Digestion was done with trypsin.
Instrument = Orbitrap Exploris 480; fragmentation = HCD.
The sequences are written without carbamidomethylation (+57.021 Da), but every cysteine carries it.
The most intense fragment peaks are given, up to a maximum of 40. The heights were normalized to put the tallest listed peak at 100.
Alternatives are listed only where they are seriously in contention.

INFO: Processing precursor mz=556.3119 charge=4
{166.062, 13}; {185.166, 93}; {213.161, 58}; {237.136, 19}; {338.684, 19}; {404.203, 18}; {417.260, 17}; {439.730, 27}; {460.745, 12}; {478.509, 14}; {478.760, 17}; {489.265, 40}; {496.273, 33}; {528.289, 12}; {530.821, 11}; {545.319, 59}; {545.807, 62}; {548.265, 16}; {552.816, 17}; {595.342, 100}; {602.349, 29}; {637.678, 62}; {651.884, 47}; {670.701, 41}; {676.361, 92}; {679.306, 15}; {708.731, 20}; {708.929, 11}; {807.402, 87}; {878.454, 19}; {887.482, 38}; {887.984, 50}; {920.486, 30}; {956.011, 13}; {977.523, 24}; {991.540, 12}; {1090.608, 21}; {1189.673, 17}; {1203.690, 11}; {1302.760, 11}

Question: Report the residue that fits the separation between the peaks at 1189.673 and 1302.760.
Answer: A residue mass of 113.084, that of leucine or isoleucine (L/I), matches the observed gap of 113.087.

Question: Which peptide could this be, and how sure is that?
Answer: VLVHNVRELEILMMQNRK
Confidence: confident

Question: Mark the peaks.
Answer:
b10^2+: 595.342
a2: 185.166
y5: 676.361
y6: 807.402
y15^3+: 637.678
y4: 545.319
b2: 213.161
y14^2+ 13C: 887.984
b11^2+: 651.884
y16^3+: 670.701
y14^2+: 887.482
y7: 920.486
y5^2+: 338.684
int VH: 237.136
y6^2+: 404.203
b10: 1189.673
y15^4+ 13C: 478.760
y3: 417.260
y15^4+: 478.509
y15^2+: 956.011
y4-NH3: 528.289
y7^2+: 460.745
b11: 1302.760
b9^2+: 530.821